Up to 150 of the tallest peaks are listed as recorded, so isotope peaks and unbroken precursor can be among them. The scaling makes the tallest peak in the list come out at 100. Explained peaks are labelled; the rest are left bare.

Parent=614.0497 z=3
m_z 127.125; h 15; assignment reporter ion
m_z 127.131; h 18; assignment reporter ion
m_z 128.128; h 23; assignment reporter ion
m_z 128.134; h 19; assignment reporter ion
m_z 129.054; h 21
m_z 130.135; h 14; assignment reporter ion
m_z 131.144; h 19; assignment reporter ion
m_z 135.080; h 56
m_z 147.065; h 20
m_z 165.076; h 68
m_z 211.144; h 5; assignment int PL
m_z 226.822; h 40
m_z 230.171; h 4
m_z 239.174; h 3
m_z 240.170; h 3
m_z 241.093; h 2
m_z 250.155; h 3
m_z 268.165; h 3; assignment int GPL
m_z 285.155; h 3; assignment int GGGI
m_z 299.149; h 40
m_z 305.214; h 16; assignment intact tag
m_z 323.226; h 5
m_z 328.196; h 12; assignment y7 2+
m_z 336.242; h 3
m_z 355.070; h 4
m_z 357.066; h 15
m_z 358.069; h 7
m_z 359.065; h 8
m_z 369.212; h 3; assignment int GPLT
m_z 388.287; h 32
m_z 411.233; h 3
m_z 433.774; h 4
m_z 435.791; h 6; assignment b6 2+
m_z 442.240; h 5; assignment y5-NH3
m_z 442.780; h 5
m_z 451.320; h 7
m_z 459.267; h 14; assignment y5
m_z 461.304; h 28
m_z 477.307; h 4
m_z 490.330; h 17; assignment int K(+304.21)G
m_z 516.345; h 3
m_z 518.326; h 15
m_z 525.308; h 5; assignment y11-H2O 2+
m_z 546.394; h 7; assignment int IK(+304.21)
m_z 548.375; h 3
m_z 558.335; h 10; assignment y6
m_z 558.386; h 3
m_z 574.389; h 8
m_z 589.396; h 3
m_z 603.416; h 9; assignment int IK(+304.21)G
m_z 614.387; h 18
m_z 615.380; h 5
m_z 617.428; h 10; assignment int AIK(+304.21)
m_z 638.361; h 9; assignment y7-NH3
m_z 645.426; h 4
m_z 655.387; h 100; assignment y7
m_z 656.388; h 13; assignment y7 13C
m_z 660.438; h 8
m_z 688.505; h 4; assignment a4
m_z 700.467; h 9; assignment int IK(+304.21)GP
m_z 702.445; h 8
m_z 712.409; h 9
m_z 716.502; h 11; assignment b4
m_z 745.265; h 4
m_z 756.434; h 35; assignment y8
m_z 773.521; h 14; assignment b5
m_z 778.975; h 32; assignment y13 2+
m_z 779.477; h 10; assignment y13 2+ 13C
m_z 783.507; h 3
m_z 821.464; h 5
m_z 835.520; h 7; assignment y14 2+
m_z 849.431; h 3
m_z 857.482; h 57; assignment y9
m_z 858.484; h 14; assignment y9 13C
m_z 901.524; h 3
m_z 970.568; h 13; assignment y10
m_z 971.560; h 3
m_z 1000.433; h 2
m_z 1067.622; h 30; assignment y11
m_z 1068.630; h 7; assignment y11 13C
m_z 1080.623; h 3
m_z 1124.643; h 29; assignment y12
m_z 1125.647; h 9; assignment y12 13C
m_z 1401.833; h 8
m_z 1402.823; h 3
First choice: VAIK(+304.21)GPLTTPVGGGIR
Probability correct: 0.99
Monoisotopic mass: 1839.1267 Da
Precursor error: +0.3 ppm
Backbone bonds with an ion: 10 of 15
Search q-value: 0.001
Measured neutral mass: 1839.127 Da
Residues the ladder does not order: V1-A2, G12-R16

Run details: The digestion used trypsin. Instrument: Orbitrap Fusion Lumos.